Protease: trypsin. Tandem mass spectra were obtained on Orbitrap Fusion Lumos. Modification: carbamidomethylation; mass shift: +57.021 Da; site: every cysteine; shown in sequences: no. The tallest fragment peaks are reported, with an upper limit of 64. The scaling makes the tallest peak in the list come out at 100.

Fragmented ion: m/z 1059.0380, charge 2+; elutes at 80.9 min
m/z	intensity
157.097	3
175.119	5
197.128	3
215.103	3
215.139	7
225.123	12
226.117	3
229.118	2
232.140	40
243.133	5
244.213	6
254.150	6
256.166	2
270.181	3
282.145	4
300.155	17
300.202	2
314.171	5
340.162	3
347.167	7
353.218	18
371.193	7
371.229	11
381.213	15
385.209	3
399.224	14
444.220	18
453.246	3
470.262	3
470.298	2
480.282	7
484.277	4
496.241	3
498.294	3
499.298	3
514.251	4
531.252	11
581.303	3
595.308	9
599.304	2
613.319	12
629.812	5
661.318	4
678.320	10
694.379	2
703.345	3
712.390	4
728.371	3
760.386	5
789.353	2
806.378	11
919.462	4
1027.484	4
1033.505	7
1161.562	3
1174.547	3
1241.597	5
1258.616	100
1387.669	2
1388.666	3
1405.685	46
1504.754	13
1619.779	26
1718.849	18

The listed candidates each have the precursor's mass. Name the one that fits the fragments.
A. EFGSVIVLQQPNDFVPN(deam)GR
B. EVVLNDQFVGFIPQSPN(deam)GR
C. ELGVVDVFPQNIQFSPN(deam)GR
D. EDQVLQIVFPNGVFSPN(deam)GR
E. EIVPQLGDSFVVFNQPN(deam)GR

ELGVVDVFPQNIQFSPN(deam)GR, labeled C.

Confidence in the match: high, 99%
Fragment annotation:
mz,ion
157.10,internal GV
175.12,y1
215.10,internal VD
215.14,a2
225.12,b2-H2O
226.12,internal PQ
232.14,y2
243.13,b2
256.17,internal GVV
270.18,internal LGV
282.15,b3-H2O
300.16,b3
314.17,internal VVD
340.16,internal PQN
347.17,y3
371.19,internal GVVD
371.23,a4
381.21,b4-H2O
399.22,b4
444.22,y4
453.25,internal PQNI
470.30,a5
480.28,b5-H2O
498.29,b5
531.25,y5
581.30,internal PQNIQ
595.31,b6-H2O
613.32,b6
629.81,y11 2+
678.32,y6
694.38,b7-H2O
703.35,y12 2+
712.39,b7
728.37,internal PQNIQF
789.35,y7-NH3
806.38,y7
919.46,y8
1033.51,y9
1161.56,y10
1241.60,y11-NH3
1258.62,y11
1387.67,y12-H2O
1388.67,y12-NH3
1405.69,y12
1504.75,y13
1619.78,y14
1718.85,y15